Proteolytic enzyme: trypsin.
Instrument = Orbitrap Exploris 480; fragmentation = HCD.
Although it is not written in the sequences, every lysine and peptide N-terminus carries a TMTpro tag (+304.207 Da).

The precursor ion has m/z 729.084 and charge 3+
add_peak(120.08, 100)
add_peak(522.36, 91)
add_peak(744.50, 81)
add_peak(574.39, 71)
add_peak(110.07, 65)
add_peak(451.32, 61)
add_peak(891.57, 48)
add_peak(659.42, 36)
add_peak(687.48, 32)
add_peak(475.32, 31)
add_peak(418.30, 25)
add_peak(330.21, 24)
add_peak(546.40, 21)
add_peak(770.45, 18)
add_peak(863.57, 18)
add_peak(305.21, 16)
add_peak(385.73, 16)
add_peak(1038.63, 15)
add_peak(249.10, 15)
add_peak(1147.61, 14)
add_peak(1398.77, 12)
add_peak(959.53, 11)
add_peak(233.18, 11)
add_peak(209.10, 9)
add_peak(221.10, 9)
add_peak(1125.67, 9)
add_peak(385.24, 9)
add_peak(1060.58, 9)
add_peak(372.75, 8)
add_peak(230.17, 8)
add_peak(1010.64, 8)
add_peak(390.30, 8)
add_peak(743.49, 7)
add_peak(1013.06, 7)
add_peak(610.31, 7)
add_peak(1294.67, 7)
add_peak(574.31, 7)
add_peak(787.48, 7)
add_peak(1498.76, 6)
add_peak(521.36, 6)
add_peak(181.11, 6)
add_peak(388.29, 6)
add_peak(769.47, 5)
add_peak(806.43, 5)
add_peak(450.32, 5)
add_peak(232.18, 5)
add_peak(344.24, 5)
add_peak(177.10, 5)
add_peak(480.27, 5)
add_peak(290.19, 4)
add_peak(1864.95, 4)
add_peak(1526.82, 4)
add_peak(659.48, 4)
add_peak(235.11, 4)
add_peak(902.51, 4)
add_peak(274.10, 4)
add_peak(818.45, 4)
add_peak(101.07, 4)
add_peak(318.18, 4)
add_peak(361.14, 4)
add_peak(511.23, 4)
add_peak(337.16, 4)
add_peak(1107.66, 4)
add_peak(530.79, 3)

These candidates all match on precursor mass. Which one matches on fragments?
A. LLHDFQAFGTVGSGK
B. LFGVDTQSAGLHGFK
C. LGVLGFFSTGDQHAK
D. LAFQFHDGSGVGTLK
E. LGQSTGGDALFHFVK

C (LGVLGFFSTGDQHAK). Matching the b and y ions to the spectrum gives 2 for A, 2 for B, 25 for C, 2 for D and 3 for E.

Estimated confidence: confident
Ions assigned:
ion	m/z
y1+ +K	451.32
y2+ +A	522.36
y3+ +H	659.42
y3++	330.21
y4+ +Q	787.48
y5+ +D	902.51
y6+ +G	959.53
y6++	480.27
y7+ +T	1060.58
y7++	530.79
y8+ +S	1147.61
y8++	574.31
y9+ +F	1294.67
y11+ +GF	1498.76
y12++ +L	806.43
b1+ +L	418.30
b2+ +G	475.32
b3+ +V	574.39
b4+ +L	687.48
b5+ +G	744.50
b6+ +F	891.57
b7+ +F	1038.63
b8+ +S	1125.67
b11+ +TGD	1398.77
b12+ +Q	1526.82
y4-H2O+	769.47
y4-NH3+	770.45
y4-NH3++	385.73
b8-H2O+	1107.66
a1+	390.30
a3+	546.40
a4+	659.48
a6+	863.57
a7+	1010.64
internal-HA-CO	181.11
internal-HA	209.10
internal-FS	235.11
internal-TGD	274.10
internal-LGF	318.18
internal-QHA	337.16
internal-STGD	361.14
Q immonium	101.07
H immonium	110.07
F immonium	120.08
tag ion	305.21